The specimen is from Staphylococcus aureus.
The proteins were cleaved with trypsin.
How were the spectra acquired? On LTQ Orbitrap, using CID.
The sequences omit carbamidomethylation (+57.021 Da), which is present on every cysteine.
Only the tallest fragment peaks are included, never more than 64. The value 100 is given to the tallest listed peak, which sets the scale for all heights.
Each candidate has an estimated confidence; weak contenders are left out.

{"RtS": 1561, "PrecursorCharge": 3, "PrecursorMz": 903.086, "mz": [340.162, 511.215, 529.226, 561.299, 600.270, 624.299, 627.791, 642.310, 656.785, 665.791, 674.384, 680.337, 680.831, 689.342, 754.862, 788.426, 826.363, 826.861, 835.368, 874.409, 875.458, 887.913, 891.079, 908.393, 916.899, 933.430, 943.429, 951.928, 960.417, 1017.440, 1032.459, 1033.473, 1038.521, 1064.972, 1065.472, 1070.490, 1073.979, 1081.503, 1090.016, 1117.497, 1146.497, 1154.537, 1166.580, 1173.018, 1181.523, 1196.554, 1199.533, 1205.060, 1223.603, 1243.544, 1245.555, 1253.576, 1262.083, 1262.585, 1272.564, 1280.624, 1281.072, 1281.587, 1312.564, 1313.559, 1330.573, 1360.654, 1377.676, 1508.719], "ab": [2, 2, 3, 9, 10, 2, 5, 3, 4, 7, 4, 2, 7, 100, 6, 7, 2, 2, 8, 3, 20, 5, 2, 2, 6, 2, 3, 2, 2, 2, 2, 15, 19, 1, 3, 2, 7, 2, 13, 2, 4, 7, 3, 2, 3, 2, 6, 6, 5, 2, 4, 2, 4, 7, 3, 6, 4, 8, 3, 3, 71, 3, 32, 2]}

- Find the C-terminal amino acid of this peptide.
  Lysine [K].

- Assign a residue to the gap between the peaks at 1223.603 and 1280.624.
  Difference 57.021, in line with glycine (G) (residue mass 57.021).

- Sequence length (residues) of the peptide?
  A total of 24 residues.

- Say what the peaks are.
  internal-PGGQ (340.162) | b5-H2O (511.215) | b5 (529.226) | y5 (561.299) | b10^2+ (600.270) | b6-H2O (624.299) | b6 (642.310) | b11-H2O^2+ (656.785) | b11^2+ (665.791) | y6 (674.384) | y13-H2O^2+ (680.337) | y13-NH3^2+ (680.831) | y13^2+ (689.342) | y14^2+ (754.862) | y7 (788.426) | b15-H2O^2+ (826.363) | b15-NH3^2+ (826.861) | b15^2+ (835.368) | y8 (875.458) | y16^2+ (887.913) | b16-NH3^2+ (908.393) | b16^2+ (916.899) | b8 (933.430) | y17-NH3^2+ (943.429) | b17^2+ (960.417) | b18^2+ (1017.440) | y18^2+ (1033.473) | y9 (1038.521) | b19-H2O^2+ (1064.972) | b19-NH3^2+ (1065.472) | b9 (1070.490) | b19^2+ (1073.979) | y19-NH3^2+ (1081.503) | y19^2+ (1090.016) | b20^2+ (1117.497) | y20^2+ (1154.537) | y10 (1166.580) | b21-NH3^2+ (1173.018) | b21^2+ (1181.523) | y21-NH3^2+ (1196.554) | b10 (1199.533) | y21^2+ (1205.060) | y11 (1223.603) | b22^2+ (1245.555) | y22-NH3^2+ (1253.576) | y22^2+ (1262.083) | y22^2+ isotope (1262.585) | b23-NH3^2+ (1272.564) | y12 (1280.624) | b23^2+ (1281.072) | b11-H2O (1312.564) | b11-NH3 (1313.559) | b11 (1330.573) | y13-NH3 (1360.654) | y13 (1377.676) | y14 (1508.719)

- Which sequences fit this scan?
  SPNTEIYQHEMPGGQYSNLSQQAK
Match probability: 98%

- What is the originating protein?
  Pyruvate carboxylase (pycA, A0A0H3JRU9), residues 824 to 847.

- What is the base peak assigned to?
  That's y13^2+ at m/z 689.342, in other words the last 13 residues (PGGQYSNLSQQAK), charge 2+.

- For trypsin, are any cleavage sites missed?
  No, none.

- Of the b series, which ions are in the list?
  b5, b6, b8, b9, b10, b11, b15, b16, b17, b18, b19, b20, b21, b22 and b23.